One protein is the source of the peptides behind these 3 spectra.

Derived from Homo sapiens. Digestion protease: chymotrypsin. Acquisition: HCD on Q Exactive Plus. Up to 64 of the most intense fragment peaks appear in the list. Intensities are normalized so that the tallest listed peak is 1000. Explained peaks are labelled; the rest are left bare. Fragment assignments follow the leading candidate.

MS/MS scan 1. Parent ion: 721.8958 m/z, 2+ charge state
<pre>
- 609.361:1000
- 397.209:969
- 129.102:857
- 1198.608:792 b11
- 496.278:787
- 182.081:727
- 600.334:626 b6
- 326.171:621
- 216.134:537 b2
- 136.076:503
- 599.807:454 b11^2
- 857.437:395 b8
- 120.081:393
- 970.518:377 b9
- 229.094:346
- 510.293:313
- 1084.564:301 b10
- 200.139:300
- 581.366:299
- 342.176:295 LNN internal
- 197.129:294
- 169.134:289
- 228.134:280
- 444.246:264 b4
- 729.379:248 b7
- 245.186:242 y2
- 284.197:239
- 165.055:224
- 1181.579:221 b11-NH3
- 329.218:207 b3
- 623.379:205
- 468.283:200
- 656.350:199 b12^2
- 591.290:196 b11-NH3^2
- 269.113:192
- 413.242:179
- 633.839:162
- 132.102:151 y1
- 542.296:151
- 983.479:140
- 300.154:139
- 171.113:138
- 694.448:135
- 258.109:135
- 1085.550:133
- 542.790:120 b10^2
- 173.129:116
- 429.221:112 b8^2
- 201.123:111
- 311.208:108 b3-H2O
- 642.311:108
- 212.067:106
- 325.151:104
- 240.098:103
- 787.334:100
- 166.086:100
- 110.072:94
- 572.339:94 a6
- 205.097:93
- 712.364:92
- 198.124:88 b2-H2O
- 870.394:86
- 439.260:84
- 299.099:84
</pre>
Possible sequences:
* SKIDGVEQLNNIL 99%

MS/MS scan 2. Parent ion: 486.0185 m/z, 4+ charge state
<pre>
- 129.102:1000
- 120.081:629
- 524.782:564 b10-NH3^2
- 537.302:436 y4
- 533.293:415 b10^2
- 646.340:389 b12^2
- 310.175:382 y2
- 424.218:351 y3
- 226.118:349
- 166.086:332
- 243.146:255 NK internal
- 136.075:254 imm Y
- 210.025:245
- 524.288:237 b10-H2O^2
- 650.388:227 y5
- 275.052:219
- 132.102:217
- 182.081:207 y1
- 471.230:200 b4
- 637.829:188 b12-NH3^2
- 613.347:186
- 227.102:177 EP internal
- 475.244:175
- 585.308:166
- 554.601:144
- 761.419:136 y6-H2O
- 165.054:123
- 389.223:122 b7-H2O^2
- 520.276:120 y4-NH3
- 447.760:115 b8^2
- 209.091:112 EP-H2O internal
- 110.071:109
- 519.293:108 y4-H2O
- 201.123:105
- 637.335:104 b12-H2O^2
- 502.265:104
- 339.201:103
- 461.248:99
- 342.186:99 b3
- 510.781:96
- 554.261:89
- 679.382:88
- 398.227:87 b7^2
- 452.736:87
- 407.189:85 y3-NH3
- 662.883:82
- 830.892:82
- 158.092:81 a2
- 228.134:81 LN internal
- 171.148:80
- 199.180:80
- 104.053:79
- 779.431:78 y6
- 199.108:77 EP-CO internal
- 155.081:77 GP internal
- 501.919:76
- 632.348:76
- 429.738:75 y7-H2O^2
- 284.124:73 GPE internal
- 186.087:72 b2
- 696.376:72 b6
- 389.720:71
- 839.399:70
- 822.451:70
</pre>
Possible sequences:
* NAREPKVVNGPEILNKY 99%

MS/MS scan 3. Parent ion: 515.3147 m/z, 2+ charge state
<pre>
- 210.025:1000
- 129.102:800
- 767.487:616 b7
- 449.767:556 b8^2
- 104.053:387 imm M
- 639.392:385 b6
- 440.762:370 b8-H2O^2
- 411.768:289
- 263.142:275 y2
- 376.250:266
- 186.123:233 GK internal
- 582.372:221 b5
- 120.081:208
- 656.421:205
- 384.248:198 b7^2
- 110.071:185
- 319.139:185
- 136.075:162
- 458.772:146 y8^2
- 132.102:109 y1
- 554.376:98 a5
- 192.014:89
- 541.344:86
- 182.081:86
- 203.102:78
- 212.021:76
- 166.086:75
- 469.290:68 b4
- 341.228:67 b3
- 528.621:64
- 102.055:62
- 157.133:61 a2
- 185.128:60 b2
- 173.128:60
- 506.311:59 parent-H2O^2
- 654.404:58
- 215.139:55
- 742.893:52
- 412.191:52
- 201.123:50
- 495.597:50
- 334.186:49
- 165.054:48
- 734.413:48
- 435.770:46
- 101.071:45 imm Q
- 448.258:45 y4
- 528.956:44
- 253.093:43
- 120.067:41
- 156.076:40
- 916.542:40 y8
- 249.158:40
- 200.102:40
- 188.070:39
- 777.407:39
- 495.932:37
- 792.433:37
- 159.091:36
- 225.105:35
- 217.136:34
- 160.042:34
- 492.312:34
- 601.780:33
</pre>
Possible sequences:
* LARQIGKML 99%

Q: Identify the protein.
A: Vesicle-fusing ATPase (NSF, P46459).

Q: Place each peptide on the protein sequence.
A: LARQIGKML (269-277), NAREPKVVNGPEILNKY (278-294), SKIDGVEQLNNIL (356-368).

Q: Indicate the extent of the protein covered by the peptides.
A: They account for 39 of the protein's 744 residues (5%).